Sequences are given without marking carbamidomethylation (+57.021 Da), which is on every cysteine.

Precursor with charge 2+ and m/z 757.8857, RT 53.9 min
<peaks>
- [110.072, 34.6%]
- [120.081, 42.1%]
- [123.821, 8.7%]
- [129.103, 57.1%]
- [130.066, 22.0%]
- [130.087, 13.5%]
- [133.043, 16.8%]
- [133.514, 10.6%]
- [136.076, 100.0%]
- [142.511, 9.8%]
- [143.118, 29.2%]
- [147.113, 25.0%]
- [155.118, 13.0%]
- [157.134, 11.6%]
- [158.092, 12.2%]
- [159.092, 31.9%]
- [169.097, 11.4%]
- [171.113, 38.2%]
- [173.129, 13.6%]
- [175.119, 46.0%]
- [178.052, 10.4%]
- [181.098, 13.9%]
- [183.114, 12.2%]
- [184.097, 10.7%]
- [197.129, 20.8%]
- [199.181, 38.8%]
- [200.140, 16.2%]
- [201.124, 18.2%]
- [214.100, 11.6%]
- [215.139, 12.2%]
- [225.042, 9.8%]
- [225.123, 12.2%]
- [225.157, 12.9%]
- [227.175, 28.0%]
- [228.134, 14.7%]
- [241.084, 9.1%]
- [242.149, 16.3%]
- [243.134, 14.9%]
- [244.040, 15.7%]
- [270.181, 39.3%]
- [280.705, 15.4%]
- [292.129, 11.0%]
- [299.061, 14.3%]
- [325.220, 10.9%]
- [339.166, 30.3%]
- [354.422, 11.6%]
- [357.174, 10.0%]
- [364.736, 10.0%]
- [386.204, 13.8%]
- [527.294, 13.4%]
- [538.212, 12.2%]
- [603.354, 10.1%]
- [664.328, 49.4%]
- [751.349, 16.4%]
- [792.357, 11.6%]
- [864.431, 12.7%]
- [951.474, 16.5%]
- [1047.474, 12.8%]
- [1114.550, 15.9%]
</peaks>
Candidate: GLVMYSLSPYEQK
Certainty: fairly high
Alternatives: none close
Mods: none | Formula: C69H107N15O21S | Theoretical neutral mass: 1513.7487 Da | Matched intensity: 36% | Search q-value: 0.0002 | Protein: Cytochrome b-c1 complex subunit 8 (RRG08_040130, A0AAE0XWI2) | Location: 54-66 | Organism: Elysia crispata
Peak annotations: 136.08 -> imm(Y); 129.10 -> y1-H2O; 664.33 -> y5; 270.18 -> b3; 171.11 -> b2; 143.12 -> a2; 147.11 -> y1; 951.47 -> y8; 751.35 -> y6; 1114.55 -> y9; 386.20 -> y3-H2O; 130.09 -> y1-NH3; 864.43 -> y7

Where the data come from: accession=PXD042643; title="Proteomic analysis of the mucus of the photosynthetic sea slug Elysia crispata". Sample organism: Elysia crispata. Enzymatic digestion was performed using trypsin. Fragmentation: HCD; instrument: Q Exactive.